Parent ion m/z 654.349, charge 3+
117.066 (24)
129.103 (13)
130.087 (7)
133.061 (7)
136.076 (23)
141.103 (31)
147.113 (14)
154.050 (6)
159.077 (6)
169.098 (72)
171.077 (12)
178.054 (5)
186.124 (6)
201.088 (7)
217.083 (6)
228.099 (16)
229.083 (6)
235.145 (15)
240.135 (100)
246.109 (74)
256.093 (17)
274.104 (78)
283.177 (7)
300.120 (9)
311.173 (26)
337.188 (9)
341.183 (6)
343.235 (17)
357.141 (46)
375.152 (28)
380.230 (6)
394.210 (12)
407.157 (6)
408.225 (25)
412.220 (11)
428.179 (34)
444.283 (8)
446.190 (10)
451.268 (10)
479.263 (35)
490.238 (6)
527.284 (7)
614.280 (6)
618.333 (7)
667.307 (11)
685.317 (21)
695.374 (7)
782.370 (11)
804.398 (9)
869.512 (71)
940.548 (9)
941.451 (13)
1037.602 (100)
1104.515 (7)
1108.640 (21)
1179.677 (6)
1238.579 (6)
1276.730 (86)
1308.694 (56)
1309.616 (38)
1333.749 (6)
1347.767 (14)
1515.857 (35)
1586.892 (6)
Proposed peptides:
1. (+57.02)-SETAPAAPAAPAPAEKTPVK (prob. 45%)
2. SE(+57.02)TAPAAPAAPAPAEKTPVK (prob. 25%)
The doubt is over which residue is modified.
Observed mass: 1960.025 Da
Annotated peaks, assuming the first:
y1: 147.113
y3: 343.235
y4: 444.283
y8: 869.512
y9: 940.548
y10: 1037.602
y11: 1108.640
y12: 1179.677
y13: 1276.730
y14: 1347.767
y16: 1515.857
y17: 1586.892
b2: 274.104
b3: 375.152
b4: 446.190
b6: 614.280
b7: 685.317
b8: 782.370
y1-H2O: 129.103
y1-NH3: 130.087
b2-H2O: 256.093
b3-H2O: 357.141
b4-H2O: 428.179
b7-H2O: 667.307
a1: 117.066
a2: 246.109
internal-AP-CO: 141.103
internal-AP: 169.098
internal-AE: 201.088
internal-APA: 240.135
internal-APAA: 311.173
internal-PAAP: 337.188
internal-TAPA: 341.183
internal-PAAPA: 408.225
internal-PAAPAA: 479.263
internal-PAEKT: 527.284

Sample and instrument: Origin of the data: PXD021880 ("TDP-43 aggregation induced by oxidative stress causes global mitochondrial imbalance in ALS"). This one is from Mus musculus. Cleavage enzyme: trypsin. Spectra were acquired on Q Exactive HF. Fragments with a clear isotope pattern were recalculated as singly charged ions.